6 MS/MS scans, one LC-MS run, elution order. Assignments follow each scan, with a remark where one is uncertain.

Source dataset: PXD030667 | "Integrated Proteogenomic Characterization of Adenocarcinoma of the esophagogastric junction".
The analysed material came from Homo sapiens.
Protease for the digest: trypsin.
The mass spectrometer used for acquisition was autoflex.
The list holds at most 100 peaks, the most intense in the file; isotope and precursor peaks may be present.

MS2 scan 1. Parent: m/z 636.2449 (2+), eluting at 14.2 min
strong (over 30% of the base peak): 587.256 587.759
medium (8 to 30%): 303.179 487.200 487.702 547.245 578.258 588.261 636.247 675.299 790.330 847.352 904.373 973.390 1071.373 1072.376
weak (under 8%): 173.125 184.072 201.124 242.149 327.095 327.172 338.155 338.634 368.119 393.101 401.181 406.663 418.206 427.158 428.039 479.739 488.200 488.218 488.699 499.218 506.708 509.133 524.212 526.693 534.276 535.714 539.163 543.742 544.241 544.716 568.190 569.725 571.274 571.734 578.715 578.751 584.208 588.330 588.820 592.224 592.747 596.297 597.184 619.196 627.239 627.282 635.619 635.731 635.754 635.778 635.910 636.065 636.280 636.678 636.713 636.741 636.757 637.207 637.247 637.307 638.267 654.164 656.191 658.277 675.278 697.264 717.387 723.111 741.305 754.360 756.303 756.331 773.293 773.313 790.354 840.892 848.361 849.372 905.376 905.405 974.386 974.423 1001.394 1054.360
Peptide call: SLS[+79.9663]GGDQEDAGR
Assignment confidence: 99%
Other possibilities: none
Fragment annotation: 587.26 [prec-H3PO4 2+], 587.76 [prec-H3PO4 2+ 13C], 487.20 [y10-H3PO4 2+], 973.39 [y10-H3PO4], 904.37 [y9], 790.33 [y7], 487.70 [y10-H3PO4 2+ 13C], 636.25 [prec 2+], 1071.37 [y10], 675.30 [y6], 588.26 [prec-H3PO4 2+ 13C2], 547.25 [y5], 303.18 [y3], 847.35 [y8], 1072.38 [y10 13C], 418.21 [y4], 543.74 [y11-H3PO4 2+], 905.38 [y9 13C], 627.24 [prec-H2O 2+], 658.28 [y6-NH3], 974.39 [y10-H3PO4 13C], 499.22 [b6-H3PO4], 544.24 [y11-H3PO4 2+ 13C], 368.12 [b3], 848.36 [y8 13C], 201.12 [b2], 488.20 [y10-H3PO4 2+ 13C2], 1054.36 [y10-NH3], 401.18 [y4-NH3], 597.18 [b6], 584.21 [y11-NH3 2+], 627.28 [b7-H3PO4], 173.13 [a2], 338.16 [y6 2+], 773.31 [y7-NH3], 488.70 [y10-H3PO4 2+ 13C3], 756.30 [b8-H3PO4]

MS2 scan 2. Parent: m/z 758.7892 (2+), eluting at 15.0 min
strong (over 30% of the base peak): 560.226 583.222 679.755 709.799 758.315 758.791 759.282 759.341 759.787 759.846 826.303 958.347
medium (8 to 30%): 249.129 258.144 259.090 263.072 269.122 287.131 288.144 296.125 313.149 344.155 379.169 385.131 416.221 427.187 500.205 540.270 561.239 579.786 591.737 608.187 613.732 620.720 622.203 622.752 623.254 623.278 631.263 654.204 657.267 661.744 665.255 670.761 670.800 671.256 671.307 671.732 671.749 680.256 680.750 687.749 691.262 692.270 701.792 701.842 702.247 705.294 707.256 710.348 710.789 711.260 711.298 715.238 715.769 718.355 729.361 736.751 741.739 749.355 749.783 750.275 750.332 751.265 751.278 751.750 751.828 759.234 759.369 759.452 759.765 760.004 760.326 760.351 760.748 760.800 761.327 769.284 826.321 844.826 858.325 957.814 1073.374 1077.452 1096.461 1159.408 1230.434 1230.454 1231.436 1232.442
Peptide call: SAQASDMGGES[+79.9663]PGSR
Assignment confidence: 95%
Other possibilities: none
Fragment annotation: 758.79 [prec 2+], 560.23 [b6], 679.76 [y13 2+], 709.80 [prec-H3PO4 2+], 826.30 [y8], 583.22 [y5], 1230.45 [y12], 287.13 [b3], 670.76 [y13-H2O 2+], 671.31 [y7-H3PO4], 691.26 [b7], 680.26 [y13 2+ 13C], 1159.41 [y11], 416.22 [y4], 427.19 [b5-H2O], 769.28 [y7], 751.28 [y7-H2O], 749.78 [prec-H2O 2+], 269.12 [b3-H2O], 692.27 [b7 13C], 750.28 [prec-NH3 2+]

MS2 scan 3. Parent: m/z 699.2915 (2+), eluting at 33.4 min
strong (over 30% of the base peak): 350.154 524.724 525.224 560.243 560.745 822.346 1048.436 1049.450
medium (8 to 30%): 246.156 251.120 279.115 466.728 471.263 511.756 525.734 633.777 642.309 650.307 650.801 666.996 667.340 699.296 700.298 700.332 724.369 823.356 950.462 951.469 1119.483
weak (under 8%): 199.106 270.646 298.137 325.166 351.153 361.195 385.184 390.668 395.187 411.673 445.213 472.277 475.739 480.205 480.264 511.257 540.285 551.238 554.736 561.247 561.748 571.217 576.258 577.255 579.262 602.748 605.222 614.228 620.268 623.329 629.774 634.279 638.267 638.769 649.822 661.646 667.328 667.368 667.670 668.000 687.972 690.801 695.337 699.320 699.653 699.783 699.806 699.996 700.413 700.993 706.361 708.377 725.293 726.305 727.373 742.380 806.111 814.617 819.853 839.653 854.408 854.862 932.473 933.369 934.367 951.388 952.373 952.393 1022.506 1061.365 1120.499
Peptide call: MFAPEPSS[+79.9663]PGAAR
Assignment confidence: 99%
Other possibilities: none
Fragment annotation: 524.72 [y10 2+], 560.24 [y11 2+], 822.35 [y8], 525.22 [y10 2+ 13C], 1048.44 [y10], 350.15 [b3], 560.75 [y11 2+ 13C], 279.12 [b2], 724.37 [y8-H3PO4], 699.30 [prec 2+], 950.46 [y10-H3PO4], 823.36 [y8 13C], 650.31 [prec-H3PO4 2+], 1119.48 [y11], 251.12 [a2], 471.26 [y5], 951.47 [y10-H3PO4 13C], 633.78 [y12 2+], 246.16 [y2], 475.74 [y10-H3PO4 2+], 540.29 [y6-H3PO4], 270.65 [y6-H3PO4 2+], 298.14 [internal APE], 511.26 [y11-H3PO4 2+], 561.25 [y11 2+ 13C2], 638.27 [y6], 933.37 [y9-H2O], 934.37 [y9-H2O 13C], 551.24 [y11-H2O 2+], 411.67 [y8 2+], 952.39 [y9 13C], 561.75 [y11 2+ 13C3], 725.29 [y7], 634.28 [y12 2+ 13C], 951.39 [y9]

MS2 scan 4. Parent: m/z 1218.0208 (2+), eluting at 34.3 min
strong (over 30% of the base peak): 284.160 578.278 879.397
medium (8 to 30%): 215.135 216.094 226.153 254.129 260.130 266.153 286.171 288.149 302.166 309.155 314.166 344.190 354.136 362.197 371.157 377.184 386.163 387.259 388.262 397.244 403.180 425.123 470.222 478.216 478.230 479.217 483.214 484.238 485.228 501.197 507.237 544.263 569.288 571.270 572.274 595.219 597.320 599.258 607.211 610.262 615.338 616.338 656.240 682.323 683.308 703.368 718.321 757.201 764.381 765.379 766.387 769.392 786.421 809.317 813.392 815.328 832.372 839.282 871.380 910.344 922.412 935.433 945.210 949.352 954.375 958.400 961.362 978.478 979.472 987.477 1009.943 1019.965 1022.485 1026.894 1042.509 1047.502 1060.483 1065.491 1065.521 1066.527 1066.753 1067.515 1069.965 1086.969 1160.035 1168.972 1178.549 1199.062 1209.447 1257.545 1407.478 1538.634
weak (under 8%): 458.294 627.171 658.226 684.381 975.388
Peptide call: ISTIAESEDS[+79.9663]QESVDSVTDSQK
Assignment confidence: 40%
Other possibilities: ISTIAES[+79.9663]EDSQESVDSVTDSQK, 30%; ISTIAESEDSQES[+79.9663]VDSVTDSQK, 20%
Fragment annotation (first sequence): 578.28 [y5], 284.16 [b3-H2O], 879.40 [y8], 397.24 [b4-H2O], 302.17 [b3], 403.18 [internal DSVT], 597.32 [b6-H2O], 362.20 [y3], 1065.49 [y10], 615.34 [b6], 978.48 [y9], 1047.50 [y10-H2O], 344.19 [y3-H2O], 813.39 [b8-H2O], 1538.63 [b14-H2O], 764.38 [y7], 975.39 [y17 2+]

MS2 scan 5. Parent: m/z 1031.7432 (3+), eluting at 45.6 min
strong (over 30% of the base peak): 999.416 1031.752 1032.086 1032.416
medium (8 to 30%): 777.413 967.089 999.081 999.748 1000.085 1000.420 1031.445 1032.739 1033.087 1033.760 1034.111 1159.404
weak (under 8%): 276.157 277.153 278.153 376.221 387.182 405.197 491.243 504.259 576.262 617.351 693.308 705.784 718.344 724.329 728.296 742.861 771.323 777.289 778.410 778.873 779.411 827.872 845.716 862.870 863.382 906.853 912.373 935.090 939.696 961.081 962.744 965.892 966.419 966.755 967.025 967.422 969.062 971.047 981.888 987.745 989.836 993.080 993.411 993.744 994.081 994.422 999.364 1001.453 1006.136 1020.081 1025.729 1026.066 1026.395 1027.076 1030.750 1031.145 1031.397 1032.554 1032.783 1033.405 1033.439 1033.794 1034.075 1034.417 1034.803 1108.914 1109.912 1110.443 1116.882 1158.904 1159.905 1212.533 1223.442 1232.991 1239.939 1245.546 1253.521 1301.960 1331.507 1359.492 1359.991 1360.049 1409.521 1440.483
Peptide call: YLVDGTKPNAGS[+79.9663]EEIS[+79.9663]S[+79.9663]EDDELVEEK
Assignment confidence: 80%
Other possibilities: none
Fragment annotation: 999.42 [prec-H3PO4 3+ 13C], 999.08 [prec-H3PO4 3+], 999.75 [prec-H3PO4 3+ 13C2], 1000.09 [prec-H3PO4 3+ 13C3], 777.41 [b7], 405.20 [y3], 1026.07 [prec-H2O 3+ 13C], 778.41 [b7 13C], 1025.73 [prec-H2O 3+], 277.15 [b2], 1026.40 [prec-H2O 3+ 13C2], 276.16 [y2], 771.32 [b14 2+], 1158.90 [y19 2+], 1109.91 [y19-H3PO4 2+], 1359.49 [y23 2+], 491.24 [b4], 504.26 [y4], 1116.88 [b19 2+], 617.35 [y5], 827.87 [b15 2+], 779.41 [b7 13C2], 778.87 [b15-H3PO4 2+], 376.22 [b3], 387.18 [y3-H2O], 1301.96 [y22 2+], 1409.52 [b24 2+], 1360.05 [y24-H3PO4 2+], 1359.99 [y23 2+ 13C]

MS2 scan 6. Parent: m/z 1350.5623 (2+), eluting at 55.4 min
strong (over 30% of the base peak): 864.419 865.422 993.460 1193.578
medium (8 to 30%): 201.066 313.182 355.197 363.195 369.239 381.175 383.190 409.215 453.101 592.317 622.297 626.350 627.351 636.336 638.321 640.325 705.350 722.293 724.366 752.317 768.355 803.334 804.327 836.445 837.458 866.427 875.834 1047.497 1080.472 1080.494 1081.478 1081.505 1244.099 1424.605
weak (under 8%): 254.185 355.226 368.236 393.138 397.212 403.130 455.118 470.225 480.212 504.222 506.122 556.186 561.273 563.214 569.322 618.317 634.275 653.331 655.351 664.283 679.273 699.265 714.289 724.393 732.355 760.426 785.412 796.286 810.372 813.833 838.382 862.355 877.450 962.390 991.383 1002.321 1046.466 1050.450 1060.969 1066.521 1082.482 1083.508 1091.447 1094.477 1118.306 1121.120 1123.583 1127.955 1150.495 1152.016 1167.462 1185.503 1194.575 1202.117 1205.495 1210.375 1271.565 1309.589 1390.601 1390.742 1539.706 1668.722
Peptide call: AILAS[+79.9663]ESSIET[+79.9663]EDLSEPEFQSTR as its M+1 isotope
Assignment confidence: 30%
Other possibilities: AILAS[+79.9663]ESS[+79.9663]IETEDLSEPEFQSTR as its M+1 isotope, 20%; AILASES[+79.9663]SIET[+79.9663]EDLSEPEFQSTR as its M+1 isotope, 15%; AILASES[+79.9663]S[+79.9663]IETEDLSEPEFQSTR as its M+1 isotope, 10%
Fragment annotation (first sequence): 864.42 [y7], 865.42 [y7 13C], 1193.58 [y10], 993.46 [y8], 866.43 [y7 13C2], 638.32 [y5], 1081.51 [y9 13C], 1080.49 [y9], 363.20 [y3], 752.32 [b7], 1194.58 [y10 13C], 455.12 [internal AS[+79.9663]ES]